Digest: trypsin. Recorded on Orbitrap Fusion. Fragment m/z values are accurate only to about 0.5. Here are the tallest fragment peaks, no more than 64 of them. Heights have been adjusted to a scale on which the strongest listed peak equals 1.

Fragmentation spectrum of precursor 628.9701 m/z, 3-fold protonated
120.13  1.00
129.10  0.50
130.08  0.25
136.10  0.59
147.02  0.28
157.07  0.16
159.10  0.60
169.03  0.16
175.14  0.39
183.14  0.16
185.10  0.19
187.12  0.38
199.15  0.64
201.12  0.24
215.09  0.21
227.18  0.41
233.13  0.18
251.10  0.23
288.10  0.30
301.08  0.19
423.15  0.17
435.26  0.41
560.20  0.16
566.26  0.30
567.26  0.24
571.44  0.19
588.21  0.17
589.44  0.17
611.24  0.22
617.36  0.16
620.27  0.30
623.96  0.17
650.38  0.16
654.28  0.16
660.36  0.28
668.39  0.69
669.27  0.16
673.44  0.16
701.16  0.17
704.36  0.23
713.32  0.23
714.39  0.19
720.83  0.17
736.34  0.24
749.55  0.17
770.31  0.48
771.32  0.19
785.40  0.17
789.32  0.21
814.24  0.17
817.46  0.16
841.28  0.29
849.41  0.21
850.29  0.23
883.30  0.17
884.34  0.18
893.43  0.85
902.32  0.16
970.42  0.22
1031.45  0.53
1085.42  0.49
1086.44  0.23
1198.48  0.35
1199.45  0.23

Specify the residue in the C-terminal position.
Arginine, symbol R.

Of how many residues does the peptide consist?
16 residues long.

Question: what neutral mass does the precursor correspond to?
The neutral mass is 1883.888 Da, from (m/z − 1.00728) × 3.

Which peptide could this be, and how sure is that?
VSEAYHLDEAGFMFIR - 99%

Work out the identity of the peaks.
y1+ at 175.14 | y2+ at 288.10 | y3+ at 435.26 | y4+ at 566.26 | y5+ at 713.32 | y6+ at 770.31 | y7+ at 841.28 | y8+ at 970.42 | y9+ at 1085.42 | y10+ at 1198.48 | y11++ at 668.39 | y13++ at 785.40 | y14++ at 850.29 | y15++ at 893.43 | b2+ at 187.12 | b12++ at 660.36 | y1-H2O+ at 157.07 | y15-H2O++ at 884.34 | b2-H2O+ at 169.03 | a2+ at 159.10 | Imm-F at 120.13 | Imm-Y at 136.10 | y6+ M+1 at 771.32 | y9+ M+1 at 1086.44 | y10+ M+1 at 1199.45

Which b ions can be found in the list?
b2 and b12.